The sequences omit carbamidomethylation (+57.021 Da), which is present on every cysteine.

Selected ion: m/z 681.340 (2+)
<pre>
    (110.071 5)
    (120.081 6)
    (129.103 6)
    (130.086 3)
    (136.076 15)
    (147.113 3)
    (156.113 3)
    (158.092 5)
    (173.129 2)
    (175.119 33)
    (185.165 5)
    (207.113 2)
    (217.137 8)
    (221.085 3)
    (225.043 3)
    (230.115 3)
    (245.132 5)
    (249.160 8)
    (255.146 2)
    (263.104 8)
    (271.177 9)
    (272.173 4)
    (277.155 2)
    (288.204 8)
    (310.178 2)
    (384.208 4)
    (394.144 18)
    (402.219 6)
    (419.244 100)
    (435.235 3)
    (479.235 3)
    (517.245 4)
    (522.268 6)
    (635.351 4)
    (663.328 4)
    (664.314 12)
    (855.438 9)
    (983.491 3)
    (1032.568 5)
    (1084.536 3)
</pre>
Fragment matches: 175.119: y1 +R, 272.173: y2 +P, 435.235: y3 +Y, 522.268: y4 +S, 635.351: y5 +I, 855.438: y7 +GY, 983.491: y8 +Q, 1084.536: y9 +T, 277.155: b2 +LY, 158.092: y1-NH3, 255.146: y2-NH3, 249.160: a2, 136.076: immonium Y
Potential peptides: {"LYTQGYISYPR as its M+1 isotope": "55%", "LYTQ[Deamidated]GYISYPR": "30%"}

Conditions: Sampled organism(s): Homo sapiens. Proteolysis was carried out with trypsin. These are HCD spectra.